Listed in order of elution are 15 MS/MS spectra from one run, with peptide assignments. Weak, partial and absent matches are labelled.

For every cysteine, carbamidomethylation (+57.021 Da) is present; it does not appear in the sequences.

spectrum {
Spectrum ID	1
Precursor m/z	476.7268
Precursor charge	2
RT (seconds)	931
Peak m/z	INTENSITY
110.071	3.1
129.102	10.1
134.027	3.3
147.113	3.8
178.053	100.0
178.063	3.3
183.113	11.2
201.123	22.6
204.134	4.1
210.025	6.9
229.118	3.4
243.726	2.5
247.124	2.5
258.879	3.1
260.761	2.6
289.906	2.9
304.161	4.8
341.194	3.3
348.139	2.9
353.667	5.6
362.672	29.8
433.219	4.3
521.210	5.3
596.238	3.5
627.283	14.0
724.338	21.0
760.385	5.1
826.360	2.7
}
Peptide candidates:
  EVPGNDHGK: 99%
Calculated monoisotopic mass: 951.4410 Da | Matched intensity: 44% | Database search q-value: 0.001
Peak annotations: immonium H (110.071), y1-H2O (129.102), y1 (147.113), a2 (201.123), y2 (204.134), b2 (229.118), y3 (341.194), y7-H2O^2 (353.667), y7^2 (362.672), PGNDH internal (521.210), y6 (627.283), y7 (724.338)

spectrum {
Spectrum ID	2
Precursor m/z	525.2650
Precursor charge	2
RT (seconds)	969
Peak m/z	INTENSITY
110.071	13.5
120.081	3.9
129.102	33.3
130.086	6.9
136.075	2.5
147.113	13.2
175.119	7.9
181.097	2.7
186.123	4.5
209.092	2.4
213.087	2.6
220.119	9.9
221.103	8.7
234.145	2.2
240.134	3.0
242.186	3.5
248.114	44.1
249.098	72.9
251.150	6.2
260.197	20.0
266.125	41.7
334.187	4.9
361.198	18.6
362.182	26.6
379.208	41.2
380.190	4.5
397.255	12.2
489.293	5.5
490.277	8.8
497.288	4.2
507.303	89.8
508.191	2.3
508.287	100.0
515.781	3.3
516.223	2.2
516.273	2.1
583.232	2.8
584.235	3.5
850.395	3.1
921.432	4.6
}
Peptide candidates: no peptide assigned

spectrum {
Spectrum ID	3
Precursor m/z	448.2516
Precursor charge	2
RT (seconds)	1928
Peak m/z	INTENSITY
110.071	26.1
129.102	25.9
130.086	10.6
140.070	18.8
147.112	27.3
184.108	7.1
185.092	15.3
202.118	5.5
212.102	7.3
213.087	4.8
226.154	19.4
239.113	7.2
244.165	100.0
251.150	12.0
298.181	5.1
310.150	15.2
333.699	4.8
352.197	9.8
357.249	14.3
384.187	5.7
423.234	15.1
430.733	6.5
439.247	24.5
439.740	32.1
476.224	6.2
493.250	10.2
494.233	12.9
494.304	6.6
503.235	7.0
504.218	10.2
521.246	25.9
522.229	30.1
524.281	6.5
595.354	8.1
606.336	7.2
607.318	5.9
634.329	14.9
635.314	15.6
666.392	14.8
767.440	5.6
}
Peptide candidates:
  QTATHLPK: 99%
Calculated monoisotopic mass: 894.4923 Da | Matched intensity: 81% | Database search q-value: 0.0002
Peak annotations: immonium H (110.071), y1-H2O (129.102), y1-NH3 (130.086), y1 (147.112), a2 (202.118), b2-H2O (212.102), b2-NH3 (213.087), y2-H2O (226.154), TH internal (239.113), y2 (244.165), HL internal (251.150), y5^2 (298.181), ATH internal (310.150), y6^2 (333.699), THL internal (352.197), y3 (357.249), b4-H2O (384.187), ATHL internal (423.234), p-H2O^2 (439.247), p-NH3^2 (439.740), y4 (494.304), b5-H2O (521.246), b5-NH3 (522.229), y5 (595.354), b6-H2O (634.329), b6-NH3 (635.314), y6 (666.392), y7 (767.440)

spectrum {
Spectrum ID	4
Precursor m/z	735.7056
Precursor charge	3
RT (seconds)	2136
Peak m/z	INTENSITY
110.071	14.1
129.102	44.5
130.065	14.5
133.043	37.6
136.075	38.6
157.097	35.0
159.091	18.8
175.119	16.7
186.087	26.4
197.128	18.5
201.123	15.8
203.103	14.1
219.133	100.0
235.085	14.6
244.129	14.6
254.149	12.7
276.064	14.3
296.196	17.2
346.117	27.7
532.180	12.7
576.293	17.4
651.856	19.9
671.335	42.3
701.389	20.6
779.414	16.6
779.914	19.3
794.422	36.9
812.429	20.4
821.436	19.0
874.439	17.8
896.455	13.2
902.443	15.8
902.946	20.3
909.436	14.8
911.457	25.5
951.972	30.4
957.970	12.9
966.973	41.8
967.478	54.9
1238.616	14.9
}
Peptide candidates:
  VGSASGK[Hex]PSKPVVVADCGQLS: 25%
  VGSASGKPSK[Hex]PVVVADCGQLS: 10%
  another sequence or form: 65%
These differ only in where the modification sits.
Peak annotations under the best match: a2 (129.102), immonium C(cam) (133.043), b2 (157.097), y2-H2O (201.123), y2 (219.133), b3 (244.129), PVV internal (296.196), CGQ internal (346.117), y13-H2O^2 (671.335), b16-H2O^2 (812.429), b16^2 (821.436)

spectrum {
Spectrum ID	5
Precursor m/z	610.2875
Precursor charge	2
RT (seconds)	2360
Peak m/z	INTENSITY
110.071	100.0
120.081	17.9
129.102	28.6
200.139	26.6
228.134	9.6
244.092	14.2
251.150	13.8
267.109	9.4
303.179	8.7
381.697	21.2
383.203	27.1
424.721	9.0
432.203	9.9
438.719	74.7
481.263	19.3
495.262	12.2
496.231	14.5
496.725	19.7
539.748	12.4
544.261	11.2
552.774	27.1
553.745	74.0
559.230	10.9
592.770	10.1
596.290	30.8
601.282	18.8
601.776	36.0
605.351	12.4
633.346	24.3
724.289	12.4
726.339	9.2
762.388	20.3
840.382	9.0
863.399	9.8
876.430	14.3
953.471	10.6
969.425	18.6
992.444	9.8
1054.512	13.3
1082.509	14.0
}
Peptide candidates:
  LHENIDDPE[Dehydrated]R: 75%
  IHENIDDPE[Dehydrated]R: 5%
  another sequence or form: 20%
Leucine and isoleucine cannot be told apart here.
Peak annotations under the best match: immonium H (110.071), b2 (251.150), y3 (383.203), y9^2 (553.745), p-H2O^2 (601.282), p-NH3^2 (601.776), y6 (726.339), y7 (840.382), y8 (969.425)

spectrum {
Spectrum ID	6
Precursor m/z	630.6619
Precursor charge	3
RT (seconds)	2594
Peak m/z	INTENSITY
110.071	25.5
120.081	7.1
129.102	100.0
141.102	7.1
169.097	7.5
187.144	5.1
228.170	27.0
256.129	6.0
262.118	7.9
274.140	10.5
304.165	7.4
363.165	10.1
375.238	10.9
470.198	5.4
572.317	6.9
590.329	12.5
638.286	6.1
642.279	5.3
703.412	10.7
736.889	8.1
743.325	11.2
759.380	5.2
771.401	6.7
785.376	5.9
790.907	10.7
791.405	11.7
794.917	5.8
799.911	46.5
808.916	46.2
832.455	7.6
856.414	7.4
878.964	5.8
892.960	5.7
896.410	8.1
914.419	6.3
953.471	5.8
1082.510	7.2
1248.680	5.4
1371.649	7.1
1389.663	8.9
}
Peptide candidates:
  VKFNTIETTLTHSSGPAS: 90%
Calculated monoisotopic mass: 1888.9531 Da | Matched intensity: 59% | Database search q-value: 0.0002
Peak annotations: immonium H (110.071), immonium F (120.081), PA-CO internal (141.102), PA internal (169.097), b2 (228.170), y3-H2O (256.129), FN internal (262.118), y3 (274.140), y8-H2O^2 (363.165), b3 (375.238), b5-H2O (572.317), b5 (590.329), y7 (642.279), b6 (703.412), b13^2 (736.889), y8 (743.325), b14-H2O^2 (771.401), b15-H2O^2 (799.911), b15^2 (808.916), b7 (832.455), y9 (856.414), b17^2 (892.960), b11 (1248.680)

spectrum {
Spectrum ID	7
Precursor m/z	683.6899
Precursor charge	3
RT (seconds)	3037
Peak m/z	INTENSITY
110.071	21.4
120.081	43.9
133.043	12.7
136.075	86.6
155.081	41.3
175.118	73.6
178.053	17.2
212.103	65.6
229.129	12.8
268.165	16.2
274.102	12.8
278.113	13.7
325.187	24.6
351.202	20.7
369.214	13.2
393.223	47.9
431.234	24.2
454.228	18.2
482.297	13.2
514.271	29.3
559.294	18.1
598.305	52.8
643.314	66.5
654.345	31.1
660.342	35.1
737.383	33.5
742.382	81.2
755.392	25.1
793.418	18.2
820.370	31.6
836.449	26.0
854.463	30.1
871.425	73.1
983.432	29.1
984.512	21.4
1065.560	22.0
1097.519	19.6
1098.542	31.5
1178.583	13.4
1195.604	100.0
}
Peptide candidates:
  PGITLGDTVPNLEVETTHK[Formyl]: 45%
  PGITLGDTVPNLEVETT[Formyl]HK: 25%
  PGITLGDTVPNLEVET[Formyl]THK: 20%
These differ only in where the modification sits.
Peak annotations under the best match: immonium H (110.071), b2 (155.081), PN internal (212.103), b3 (268.165), GDT internal (274.102), PNL internal (325.187), b4-H2O (351.202), b4 (369.214), PNLE internal (454.228), b5 (482.297), y4 (514.271), y10^2 (598.305), y5 (643.314), b7 (654.345), b8-H2O (737.383), y6 (742.382), b8 (755.392), b9-H2O (836.449), b9 (854.463), y7 (871.425), y8 (984.512), b11 (1065.560), y9 (1098.542), y10-NH3 (1178.583), y10 (1195.604)

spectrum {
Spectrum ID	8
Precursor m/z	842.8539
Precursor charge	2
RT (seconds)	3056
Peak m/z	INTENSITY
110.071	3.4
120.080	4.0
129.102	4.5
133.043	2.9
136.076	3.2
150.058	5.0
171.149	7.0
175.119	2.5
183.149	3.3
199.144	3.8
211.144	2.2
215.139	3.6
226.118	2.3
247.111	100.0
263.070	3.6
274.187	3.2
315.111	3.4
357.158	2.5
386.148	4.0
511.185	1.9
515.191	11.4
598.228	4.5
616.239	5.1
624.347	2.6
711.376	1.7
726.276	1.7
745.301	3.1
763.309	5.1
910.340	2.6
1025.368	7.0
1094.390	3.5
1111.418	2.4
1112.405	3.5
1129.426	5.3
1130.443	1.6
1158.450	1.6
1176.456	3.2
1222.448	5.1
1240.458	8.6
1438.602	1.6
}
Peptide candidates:
  VVPGCAETFM[Oxidation]DSQPM: 30%
  VVP[Oxidation]GCAETFMDSQPM: 25%
  another sequence or form: 45%
These differ only in where the modification sits.
Peak annotations under the best match: immonium F (120.080), immonium C(cam) (133.043), y1 (150.058), a2 (171.149), b2 (199.144), QP internal (226.118), y2 (247.111), M[Oxidation]D internal (263.070), PGC internal (315.111), y3-H2O (357.158), PGCA internal (386.148), TFM[Oxidation]D internal (511.185), PGCAE internal (515.191), PGCAET internal (616.239), b13 (1438.602)

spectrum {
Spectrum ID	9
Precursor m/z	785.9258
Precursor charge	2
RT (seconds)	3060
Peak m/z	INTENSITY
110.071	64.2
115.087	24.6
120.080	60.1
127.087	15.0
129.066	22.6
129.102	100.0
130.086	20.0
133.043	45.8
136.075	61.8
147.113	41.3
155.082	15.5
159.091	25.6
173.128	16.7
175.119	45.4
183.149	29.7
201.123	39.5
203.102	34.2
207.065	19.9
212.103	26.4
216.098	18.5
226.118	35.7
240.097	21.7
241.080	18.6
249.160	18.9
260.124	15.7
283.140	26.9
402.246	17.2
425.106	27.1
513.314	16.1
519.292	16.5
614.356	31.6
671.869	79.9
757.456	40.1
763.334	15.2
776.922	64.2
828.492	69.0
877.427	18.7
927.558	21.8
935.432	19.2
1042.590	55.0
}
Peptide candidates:
  EVN[Deamidated]GKDVAELIAVGR: 90%
Calculated monoisotopic mass: 1569.8362 Da | Matched intensity: 34%
Peak annotations: y1 (175.119), a2 (201.123), y4 (402.246), y12^2 (614.356), y13^2 (671.869), y7 (757.456), p-H2O^2 (776.922), y8 (828.492), y9 (927.558), y10 (1042.590)

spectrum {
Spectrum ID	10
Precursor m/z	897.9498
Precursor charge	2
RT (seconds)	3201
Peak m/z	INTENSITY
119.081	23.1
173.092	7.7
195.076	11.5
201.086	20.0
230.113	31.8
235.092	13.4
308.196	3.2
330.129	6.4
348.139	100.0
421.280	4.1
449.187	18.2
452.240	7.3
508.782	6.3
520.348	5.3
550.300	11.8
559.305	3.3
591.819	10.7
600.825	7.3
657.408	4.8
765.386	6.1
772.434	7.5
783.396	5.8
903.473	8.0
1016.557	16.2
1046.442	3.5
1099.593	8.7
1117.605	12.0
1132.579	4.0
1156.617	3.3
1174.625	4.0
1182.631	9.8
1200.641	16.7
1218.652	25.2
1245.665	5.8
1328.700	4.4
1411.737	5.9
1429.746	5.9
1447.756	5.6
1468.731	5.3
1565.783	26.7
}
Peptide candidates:
  TQPPLIVHDMLTTP[Oxidation]SE: 70%
  another sequence or form: 30%
Peak annotations: P[Oxidation]S-CO internal (173.092), P[Oxidation]S internal (201.086), b2 (230.113), y2 (235.092), PPL internal (308.196), y3-H2O (330.129), y3 (348.139), PPLI internal (421.280), y4 (449.187), PPLIV internal (520.348), PPLIVH internal (657.408), y14^2 (783.396), y9 (1046.442), b10 (1132.579), b11 (1245.665), b12-H2O (1328.700), b13-H2O (1429.746), b13 (1447.756), y13 (1468.731), y14 (1565.783)

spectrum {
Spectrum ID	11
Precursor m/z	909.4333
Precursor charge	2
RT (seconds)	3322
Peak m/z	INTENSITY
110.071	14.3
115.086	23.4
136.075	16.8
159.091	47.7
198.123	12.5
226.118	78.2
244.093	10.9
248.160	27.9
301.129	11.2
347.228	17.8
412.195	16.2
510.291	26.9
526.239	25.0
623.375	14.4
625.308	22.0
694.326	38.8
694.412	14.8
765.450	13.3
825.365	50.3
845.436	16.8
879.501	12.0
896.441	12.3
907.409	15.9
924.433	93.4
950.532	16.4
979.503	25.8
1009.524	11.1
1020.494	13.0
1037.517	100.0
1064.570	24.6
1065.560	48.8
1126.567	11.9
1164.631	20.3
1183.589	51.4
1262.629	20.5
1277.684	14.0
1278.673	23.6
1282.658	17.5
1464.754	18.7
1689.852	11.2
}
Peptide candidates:
  EYGGEVGFSYCAPLIR: 80%
  another sequence or form: 20%
Peak annotations: immonium Y (136.075), y8 (979.503), y9 (1126.567), y10 (1183.589), y11 (1282.658)

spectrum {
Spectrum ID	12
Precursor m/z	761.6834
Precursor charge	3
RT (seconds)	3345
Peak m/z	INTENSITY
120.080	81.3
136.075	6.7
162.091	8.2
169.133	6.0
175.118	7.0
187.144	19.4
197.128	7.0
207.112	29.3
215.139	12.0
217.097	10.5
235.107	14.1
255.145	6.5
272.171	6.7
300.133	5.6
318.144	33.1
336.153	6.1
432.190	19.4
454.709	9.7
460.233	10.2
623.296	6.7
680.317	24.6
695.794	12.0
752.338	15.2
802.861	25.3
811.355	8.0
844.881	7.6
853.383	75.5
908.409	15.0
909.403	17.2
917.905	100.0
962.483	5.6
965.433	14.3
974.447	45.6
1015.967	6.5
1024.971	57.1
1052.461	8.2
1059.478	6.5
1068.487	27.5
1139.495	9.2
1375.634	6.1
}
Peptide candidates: unknown

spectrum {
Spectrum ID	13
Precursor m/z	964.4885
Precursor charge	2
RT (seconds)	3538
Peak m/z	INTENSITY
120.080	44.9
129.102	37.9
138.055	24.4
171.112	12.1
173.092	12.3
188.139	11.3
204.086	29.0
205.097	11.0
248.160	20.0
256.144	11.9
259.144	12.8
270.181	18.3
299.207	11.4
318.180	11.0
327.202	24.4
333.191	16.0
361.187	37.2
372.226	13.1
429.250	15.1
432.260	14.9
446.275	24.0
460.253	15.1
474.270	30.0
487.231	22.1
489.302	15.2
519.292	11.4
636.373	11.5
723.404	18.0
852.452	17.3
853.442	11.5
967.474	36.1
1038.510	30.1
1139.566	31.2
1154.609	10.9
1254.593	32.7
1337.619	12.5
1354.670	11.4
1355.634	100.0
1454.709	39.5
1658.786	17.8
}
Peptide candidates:
  GVIGFVTDTAN[Deamidated]ESFQITK: 98%
Calculated monoisotopic mass: 1926.9575 Da | Matched intensity: 70% | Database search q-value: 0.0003
Peak annotations: immonium F (120.080), a2 (129.102), IG internal (171.112), TA internal (173.092), GF internal (205.097), y2 (248.160), b3 (270.181), a4 (299.207), IGF internal (318.180), b4 (327.202), a5 (446.275), b5 (474.270), y4 (489.302), y5 (636.373), y6 (723.404), y7 (852.452), y8 (967.474), y9 (1038.510), y10 (1139.566), y11 (1254.593), y12-H2O (1337.619), y12 (1355.634), y13 (1454.709), y15 (1658.786)

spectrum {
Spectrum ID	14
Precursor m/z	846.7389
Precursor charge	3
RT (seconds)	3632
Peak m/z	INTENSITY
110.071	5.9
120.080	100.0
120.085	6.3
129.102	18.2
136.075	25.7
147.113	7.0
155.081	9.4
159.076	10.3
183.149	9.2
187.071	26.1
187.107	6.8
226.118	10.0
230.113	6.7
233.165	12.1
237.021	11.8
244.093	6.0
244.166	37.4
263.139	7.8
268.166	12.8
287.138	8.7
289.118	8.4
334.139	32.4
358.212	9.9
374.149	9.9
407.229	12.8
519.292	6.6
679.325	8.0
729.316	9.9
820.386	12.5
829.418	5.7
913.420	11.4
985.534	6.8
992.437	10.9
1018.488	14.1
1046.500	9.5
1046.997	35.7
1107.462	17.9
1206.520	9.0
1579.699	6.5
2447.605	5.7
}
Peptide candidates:
  GEFLGPLFVEDKVN[Deamidated]GN[Deamidated]SYYYPK: 90%
Calculated monoisotopic mass: 2537.2002 Da | Matched intensity: 62% | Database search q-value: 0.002
Peak annotations: immonium F (120.080), y1-H2O (129.102), immonium Y (136.075), y1 (147.113), GP internal (155.081), a2 (159.076), b2 (187.071), y2 (244.166), LGP internal (268.166), b3 (334.139), PLF internal (358.212), y3 (407.229), y6 (820.386), y8 (992.437), y18^2 (1046.500), y9 (1107.462), y10 (1206.520)

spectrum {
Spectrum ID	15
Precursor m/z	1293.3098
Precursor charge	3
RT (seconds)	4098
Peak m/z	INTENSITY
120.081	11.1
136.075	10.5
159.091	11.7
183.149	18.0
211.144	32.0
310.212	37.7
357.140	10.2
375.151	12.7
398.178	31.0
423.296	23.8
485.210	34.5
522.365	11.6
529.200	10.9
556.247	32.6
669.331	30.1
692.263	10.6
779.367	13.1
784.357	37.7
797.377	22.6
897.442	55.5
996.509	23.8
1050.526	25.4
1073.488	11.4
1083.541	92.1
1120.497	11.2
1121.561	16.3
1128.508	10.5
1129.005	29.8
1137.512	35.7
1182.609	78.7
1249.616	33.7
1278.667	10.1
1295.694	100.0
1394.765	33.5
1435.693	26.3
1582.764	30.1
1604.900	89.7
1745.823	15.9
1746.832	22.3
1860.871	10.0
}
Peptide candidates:
  TGDTIATHPGVAQWFYNDGNQPLVIVSVLDLASHQN: 99%
Calculated monoisotopic mass: 3876.9071 Da | Matched intensity: 96% | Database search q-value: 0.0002
Peak annotations: immonium F (120.081), immonium Y (136.075), immonium W (159.091), PL-CO internal (183.149), PL internal (211.144), PLV internal (310.212), b4-H2O (357.140), b4 (375.151), y3 (398.178), PLVI internal (423.296), y4 (485.210), PLVIV internal (522.365), y5 (556.247), y6 (669.331), b8-H2O (779.367), y7 (784.357), b8 (797.377), y8 (897.442), y9 (996.509), b11 (1050.526), b20^2 (1073.488), y10 (1083.541), b12 (1121.561), b21-H2O^2 (1128.508), b21-NH3^2 (1129.005), b21^2 (1137.512), y11 (1182.609), b13 (1249.616), y12-NH3 (1278.667), y12 (1295.694), y13 (1394.765), b14 (1435.693), b15 (1582.764), y15 (1604.900), b16 (1745.823), b16 13C (1746.832)

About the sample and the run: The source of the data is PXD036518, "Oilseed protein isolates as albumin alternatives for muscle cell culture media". Alkaline extraction (pH 12.5), acid precipitation (pH 4.5), resolubilization at pH 7.2, 3 kDa ultrafiltration; DTT/IAA, S-trap trypsin digestion; nanoLC C18 100-min gradient, Orbitrap Exploris 480 DDA. Sample conditions: organism: Brassica napus; material: rapeseed protein isolate; extract: alkaline extraction, acid precipitation, soluble at pH 7.2, ultrafiltration 3 kDa. The protease here was trypsin. How were the spectra acquired? On Orbitrap Exploris 480, using HCD.